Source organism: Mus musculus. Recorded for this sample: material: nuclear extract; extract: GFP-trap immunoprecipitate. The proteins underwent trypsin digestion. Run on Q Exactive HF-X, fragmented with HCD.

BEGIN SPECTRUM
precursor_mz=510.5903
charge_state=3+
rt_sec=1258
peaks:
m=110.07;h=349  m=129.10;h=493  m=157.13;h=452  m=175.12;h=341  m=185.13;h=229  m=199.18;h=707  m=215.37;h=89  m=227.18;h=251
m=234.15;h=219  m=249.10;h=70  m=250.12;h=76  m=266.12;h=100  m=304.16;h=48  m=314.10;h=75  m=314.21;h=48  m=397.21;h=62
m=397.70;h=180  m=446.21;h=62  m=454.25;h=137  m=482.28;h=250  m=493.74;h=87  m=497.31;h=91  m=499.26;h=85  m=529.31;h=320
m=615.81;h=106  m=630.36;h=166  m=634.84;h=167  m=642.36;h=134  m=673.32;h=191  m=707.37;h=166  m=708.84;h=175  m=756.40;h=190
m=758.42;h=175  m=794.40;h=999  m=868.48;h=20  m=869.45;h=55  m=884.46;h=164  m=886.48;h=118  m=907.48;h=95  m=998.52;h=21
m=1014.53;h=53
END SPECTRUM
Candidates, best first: {"LADSEQQQTPKER": 0.99}
Modifications: none; Formula: C62H104N20O25; Calculated monoisotopic mass: 1528.7481 Da; Precursor error: +0.6 ppm; Cleavages seen: 10 of 12; Taxon: Mus musculus; Order not shown by the fragments: S4-E5, P10-K11
Ions assigned:
ion	m/z
a2	157.13
y1	175.12
b2	185.13
y2	304.16
y8-17^2+	499.26
y4	529.31
y10^2+	615.81
y5	630.36
y11^2+	673.32
y12^2+	708.84
y6	758.42
y7-17	869.45
y7	886.48
y8	1014.53